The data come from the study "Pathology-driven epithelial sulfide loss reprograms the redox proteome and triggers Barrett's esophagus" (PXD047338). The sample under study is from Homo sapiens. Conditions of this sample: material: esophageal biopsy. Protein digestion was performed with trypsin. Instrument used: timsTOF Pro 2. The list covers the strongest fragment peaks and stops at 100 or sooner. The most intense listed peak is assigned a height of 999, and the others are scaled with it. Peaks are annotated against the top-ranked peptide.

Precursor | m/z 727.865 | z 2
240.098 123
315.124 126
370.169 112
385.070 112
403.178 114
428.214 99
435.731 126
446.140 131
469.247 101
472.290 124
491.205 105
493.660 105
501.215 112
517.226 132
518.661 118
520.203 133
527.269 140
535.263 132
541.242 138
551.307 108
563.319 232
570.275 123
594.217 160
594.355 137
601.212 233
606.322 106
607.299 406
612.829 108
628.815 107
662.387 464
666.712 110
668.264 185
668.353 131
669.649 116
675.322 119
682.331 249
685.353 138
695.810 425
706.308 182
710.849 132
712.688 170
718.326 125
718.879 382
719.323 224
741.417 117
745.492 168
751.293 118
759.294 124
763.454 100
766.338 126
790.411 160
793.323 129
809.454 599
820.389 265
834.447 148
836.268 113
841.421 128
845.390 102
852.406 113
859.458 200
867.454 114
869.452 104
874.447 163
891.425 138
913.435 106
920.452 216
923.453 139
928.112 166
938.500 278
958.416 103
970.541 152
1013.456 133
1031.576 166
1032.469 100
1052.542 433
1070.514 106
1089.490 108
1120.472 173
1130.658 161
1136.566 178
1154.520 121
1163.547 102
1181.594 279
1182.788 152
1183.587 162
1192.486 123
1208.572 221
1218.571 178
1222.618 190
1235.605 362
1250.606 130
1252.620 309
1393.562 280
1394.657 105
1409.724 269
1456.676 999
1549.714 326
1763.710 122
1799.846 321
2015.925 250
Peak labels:
* 563.319 = y4
* 662.387 = y5 +V
* 809.454 = y6 +F
* 938.500 = y7 +E
* 1052.542 = y8 +N
* 1181.594 = y9 +E
* 1252.620 = y10 +A
* 403.178 = b4
* 517.226 = b5 +N
* 793.323 = b7 +EF
* 1235.605 = y10-17
Likeliest peptide: TTAENEFVM[Oxidation]LK[Formyl]K, 65% or TTAENEFVM[Oxidation]LKK[Formyl], 25%
The doubt is over which residue is modified.
Protein match: Keratin, type II cytoskeletal 5 (KRT5, P13647); Position in protein: 266-277; Neutral mass: 1453.715 Da